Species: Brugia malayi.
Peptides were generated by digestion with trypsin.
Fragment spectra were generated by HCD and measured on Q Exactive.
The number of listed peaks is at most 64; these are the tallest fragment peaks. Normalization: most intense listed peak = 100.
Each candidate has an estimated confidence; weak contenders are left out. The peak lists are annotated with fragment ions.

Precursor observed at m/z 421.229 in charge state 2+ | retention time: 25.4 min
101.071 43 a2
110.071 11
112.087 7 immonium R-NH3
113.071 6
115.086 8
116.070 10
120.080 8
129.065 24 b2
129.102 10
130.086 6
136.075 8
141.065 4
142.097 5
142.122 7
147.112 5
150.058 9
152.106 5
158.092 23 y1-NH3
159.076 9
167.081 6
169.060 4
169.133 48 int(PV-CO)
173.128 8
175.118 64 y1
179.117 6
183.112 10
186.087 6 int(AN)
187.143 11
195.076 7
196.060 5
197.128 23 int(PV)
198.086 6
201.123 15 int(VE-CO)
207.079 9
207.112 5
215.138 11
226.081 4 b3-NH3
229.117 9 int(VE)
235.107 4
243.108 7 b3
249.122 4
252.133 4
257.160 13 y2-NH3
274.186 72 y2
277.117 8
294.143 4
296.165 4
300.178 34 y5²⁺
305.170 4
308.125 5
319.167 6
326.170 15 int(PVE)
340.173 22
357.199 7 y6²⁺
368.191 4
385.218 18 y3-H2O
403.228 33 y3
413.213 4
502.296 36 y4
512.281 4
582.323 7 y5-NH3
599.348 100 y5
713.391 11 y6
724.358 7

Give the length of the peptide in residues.
Number of residues: 8.

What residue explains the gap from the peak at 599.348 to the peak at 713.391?
Observed 114.043, residue mass 114.043, matched to asparagine (N).

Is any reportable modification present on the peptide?
No, there is none to report.

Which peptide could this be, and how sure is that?
GANPVEVR, probability 99%

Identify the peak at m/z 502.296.
mz=502.296; ion=y4; description=the last 4 residues (VEVR), charge 1+

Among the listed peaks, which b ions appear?
b2 and b3.

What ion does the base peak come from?
The peak at m/z 599.348 is the ion y5, which here means the last 5 residues (PVEVR), charge 1+.

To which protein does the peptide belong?
Heat shock protein 60 (D0VBH6), residues 132 to 139; the same sequence is also encoded elsewhere (other genes: 1).